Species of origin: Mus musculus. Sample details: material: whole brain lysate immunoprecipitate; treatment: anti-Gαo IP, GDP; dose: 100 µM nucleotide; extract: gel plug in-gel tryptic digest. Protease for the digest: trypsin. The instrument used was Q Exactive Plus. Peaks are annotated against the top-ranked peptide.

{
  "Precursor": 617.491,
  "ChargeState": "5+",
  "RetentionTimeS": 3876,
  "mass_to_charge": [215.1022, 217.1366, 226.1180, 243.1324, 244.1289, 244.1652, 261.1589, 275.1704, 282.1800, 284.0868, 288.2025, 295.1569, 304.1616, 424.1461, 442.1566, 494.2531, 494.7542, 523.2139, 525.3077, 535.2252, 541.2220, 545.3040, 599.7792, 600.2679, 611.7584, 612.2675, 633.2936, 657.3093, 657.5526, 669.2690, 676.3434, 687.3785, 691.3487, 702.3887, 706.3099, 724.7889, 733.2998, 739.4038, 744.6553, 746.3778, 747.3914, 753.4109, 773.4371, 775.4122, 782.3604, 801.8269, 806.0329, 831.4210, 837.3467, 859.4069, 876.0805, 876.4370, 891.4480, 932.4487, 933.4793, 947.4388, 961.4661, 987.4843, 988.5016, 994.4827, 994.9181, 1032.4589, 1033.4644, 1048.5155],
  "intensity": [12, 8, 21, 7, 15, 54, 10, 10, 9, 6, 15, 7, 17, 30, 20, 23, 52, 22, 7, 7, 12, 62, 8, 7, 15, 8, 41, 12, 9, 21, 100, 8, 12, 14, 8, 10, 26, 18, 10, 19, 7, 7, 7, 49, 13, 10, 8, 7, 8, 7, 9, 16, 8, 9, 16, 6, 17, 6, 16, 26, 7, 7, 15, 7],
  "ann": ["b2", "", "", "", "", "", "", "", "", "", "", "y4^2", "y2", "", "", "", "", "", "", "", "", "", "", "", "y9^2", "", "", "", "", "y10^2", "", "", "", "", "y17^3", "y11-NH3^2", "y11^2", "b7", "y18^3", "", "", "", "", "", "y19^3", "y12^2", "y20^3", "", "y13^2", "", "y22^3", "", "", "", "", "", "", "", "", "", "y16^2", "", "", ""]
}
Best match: DVDKPLAIDKDSLAHQDTC(+71.04)ENDREER 0.65
Neutral mass: 3082.419 Da